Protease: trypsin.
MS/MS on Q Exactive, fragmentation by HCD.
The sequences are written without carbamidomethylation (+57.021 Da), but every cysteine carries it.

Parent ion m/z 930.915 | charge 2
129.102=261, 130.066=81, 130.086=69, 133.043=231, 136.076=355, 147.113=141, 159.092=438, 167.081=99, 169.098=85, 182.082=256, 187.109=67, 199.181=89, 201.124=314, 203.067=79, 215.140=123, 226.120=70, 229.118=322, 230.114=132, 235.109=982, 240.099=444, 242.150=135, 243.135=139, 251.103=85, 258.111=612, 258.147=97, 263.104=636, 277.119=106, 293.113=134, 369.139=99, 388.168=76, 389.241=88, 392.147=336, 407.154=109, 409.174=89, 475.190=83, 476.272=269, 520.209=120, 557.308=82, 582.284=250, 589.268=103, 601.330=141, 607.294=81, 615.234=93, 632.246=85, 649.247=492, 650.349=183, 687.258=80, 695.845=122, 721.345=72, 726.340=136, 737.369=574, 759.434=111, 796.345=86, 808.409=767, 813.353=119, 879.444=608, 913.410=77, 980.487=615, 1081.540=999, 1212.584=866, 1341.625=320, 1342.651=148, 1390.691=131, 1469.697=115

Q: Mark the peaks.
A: 147.113 (y1 +K), 389.241 (y3 +LE), 476.272 (y4 +S), 737.369 (y7 +SSS), 808.409 (y8 +A), 879.444 (y9 +A), 980.487 (y10 +T), 1081.540 (y11 +T), 1212.584 (y12 +M), 1341.625 (y13 +E), 1469.697 (y14 +Q), 263.104 (b2 +DF), 392.147 (b3 +E), 520.209 (b4 +Q), 649.247 (b5 +E), 129.102 (y1-H2O), 130.086 (y1-NH3), 258.147 (y2-H2O), 726.340 (y14-H2O++), 235.109 (a2), 201.124 (internal SL), 215.140 (internal LE-CO), 230.114 (internal AAS), 240.099 (internal EQ-H2O), 243.135 (internal LE), 258.111 (internal EQ), 277.119 (internal FE)

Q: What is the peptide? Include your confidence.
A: {"DFEQEMTTAASSSSLEK": 0.99}

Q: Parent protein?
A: Uncharacterized protein (NEMVEDRAFT_v1g188243, A7SCN8), residues 223 to 239.

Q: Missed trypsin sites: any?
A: Missed cleavages: none.